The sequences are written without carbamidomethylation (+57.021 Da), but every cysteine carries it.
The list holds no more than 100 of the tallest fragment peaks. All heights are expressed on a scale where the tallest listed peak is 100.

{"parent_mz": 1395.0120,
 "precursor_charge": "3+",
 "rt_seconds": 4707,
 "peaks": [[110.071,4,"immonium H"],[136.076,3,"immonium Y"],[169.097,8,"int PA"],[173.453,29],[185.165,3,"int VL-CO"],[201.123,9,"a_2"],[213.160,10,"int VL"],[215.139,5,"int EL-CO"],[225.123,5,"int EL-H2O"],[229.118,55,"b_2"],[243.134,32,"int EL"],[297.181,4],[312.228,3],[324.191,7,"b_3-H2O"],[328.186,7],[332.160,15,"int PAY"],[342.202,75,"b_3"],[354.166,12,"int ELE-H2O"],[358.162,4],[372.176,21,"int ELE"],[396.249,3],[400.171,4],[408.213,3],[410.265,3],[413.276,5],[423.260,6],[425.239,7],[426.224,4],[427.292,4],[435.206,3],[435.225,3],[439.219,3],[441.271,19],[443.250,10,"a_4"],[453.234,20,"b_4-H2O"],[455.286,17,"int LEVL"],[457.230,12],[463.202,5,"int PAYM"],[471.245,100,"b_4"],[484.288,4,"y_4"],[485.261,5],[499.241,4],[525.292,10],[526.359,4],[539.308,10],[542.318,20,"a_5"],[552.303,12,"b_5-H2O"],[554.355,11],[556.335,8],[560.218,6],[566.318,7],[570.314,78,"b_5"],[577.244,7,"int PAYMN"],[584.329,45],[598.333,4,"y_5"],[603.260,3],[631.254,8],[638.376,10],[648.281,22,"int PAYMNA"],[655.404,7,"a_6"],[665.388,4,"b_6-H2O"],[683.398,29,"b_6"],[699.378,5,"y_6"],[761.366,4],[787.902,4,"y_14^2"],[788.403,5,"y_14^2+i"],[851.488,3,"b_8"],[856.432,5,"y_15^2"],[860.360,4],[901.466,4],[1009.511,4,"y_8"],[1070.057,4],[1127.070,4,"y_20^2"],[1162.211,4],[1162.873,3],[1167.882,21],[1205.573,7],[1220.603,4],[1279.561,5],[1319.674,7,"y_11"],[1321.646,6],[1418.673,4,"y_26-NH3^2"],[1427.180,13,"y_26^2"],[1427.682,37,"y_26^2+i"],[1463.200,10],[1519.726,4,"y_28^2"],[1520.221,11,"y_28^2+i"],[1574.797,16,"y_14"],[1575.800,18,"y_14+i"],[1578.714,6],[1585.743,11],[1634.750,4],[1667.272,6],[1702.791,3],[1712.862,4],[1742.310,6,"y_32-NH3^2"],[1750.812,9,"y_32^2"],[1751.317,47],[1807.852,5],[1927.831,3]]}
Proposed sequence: VELEVLPAYMNAPDAMADDAIEIHPGTPNVYFTNHISK - fairly confident
Modified residues: none
Elemental formula: C187H284N46O59S2
Monoisotopic mass: 4182.0078 Da
Cleavages seen: 16 of 37
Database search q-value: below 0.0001
Protein: Aldehyde oxidoreductase (SMUL_2101, A0AA86AMD8)
Protein's organism: Sulfurospirillum multivorans
Observed mass: 4182.014 Da

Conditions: The study's record names Sulfurospirillum multivorans and Sulfurospirillum cavolei NBRC 109482. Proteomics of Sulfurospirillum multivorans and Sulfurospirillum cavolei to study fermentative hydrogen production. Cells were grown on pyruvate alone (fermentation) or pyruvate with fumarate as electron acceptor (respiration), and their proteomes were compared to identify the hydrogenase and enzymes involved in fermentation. Sample conditions: material: cells; extract: crude extract, short SDS gel cleanup. Digestion: trypsin. Acquisition: HCD on Orbitrap Fusion.